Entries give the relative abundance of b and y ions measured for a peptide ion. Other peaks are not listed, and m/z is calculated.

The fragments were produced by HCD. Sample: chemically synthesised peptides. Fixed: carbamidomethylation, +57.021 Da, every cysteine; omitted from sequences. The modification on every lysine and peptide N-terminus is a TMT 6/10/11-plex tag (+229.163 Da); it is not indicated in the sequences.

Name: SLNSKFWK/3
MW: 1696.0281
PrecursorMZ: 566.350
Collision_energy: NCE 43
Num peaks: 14
317.202 100 b1
376.276 94 y1
430.286 38 b2
494.813 27 b5++
533.844 3 y4++
544.329 42 b3
562.355 73 y2
568.347 15 b6++
577.360 7 y5++
631.361 21 b4
634.382 13 y6++
661.387 5 b7++
690.924 8 y7++
709.423 45 y3

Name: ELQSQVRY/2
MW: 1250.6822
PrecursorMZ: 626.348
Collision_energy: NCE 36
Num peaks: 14
182.081 12 y1
338.182 12 y2
359.213 56 b1
437.251 7 y3
472.297 50 b2
535.811 47 b7++
565.309 9 y4
600.355 79 b3
652.341 24 y5
687.387 46 b4
780.400 25 y6
815.446 100 b5
893.484 80 y7
914.514 45 b6

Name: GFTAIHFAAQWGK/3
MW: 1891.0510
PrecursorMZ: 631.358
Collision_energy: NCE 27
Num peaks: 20
376.276 11 y1
428.748 100 b6++
433.297 72 y2
502.282 61 b7++
518.792 4 y7++
535.308 1 b3
537.800 84 b8++
573.319 77 b9++
587.322 12 y8++
606.345 10 b4
619.377 74 y3
637.348 98 b10++
719.429 33 b5
730.388 30 b11++
747.435 30 y4
758.899 4 b12++
818.472 32 y5
856.488 10 b6
889.509 25 y6
1036.578 10 y7

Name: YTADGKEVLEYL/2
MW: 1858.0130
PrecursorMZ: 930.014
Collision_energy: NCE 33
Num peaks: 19
132.102 1 y1
295.165 6 y2
393.234 20 b1
494.281 9 b2
547.816 7 b6++
565.318 6 b3
612.337 34 b7++
661.871 45 b8++
680.345 49 b4
718.414 50 b9++
737.367 1 b5
782.935 100 b10++
864.466 38 b11++
1179.682 18 y8
1223.667 2 b7
1294.709 2 y9
1322.736 1 b8
1365.746 3 y10
1466.794 4 y11

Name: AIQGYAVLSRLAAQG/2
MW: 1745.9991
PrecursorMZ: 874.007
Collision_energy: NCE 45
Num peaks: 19
204.098 4 y2
275.135 2 y3
301.207 100 b1
414.291 36 b2
542.350 20 b3
599.371 32 b4
615.357 5 y6
702.389 6 y7
762.435 29 b5
815.473 5 y8
833.472 43 b6
914.542 4 y9
932.540 15 b7
985.579 4 y10
1045.624 4 b8
1148.642 2 y11
1205.664 4 y12
1333.722 4 y13
1446.806 3 y14

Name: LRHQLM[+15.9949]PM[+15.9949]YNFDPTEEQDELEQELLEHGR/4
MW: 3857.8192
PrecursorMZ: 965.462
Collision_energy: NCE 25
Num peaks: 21
232.140 25 y2
369.199 25 y3
498.242 38 y4
512.800 12 b6++
611.326 25 y5
612.323 12 y10++
724.410 12 y6
846.931 12 b11++
853.453 12 y7
879.403 25 b19+++
904.445 100 b12++
981.511 38 y8
1003.495 12 b14++
1026.479 50 y17++
1045.813 25 b23+++
1068.016 12 b15++
1110.554 38 y9
1132.537 12 b16++
1223.638 12 y10
1254.080 12 b18++
1318.602 12 b19++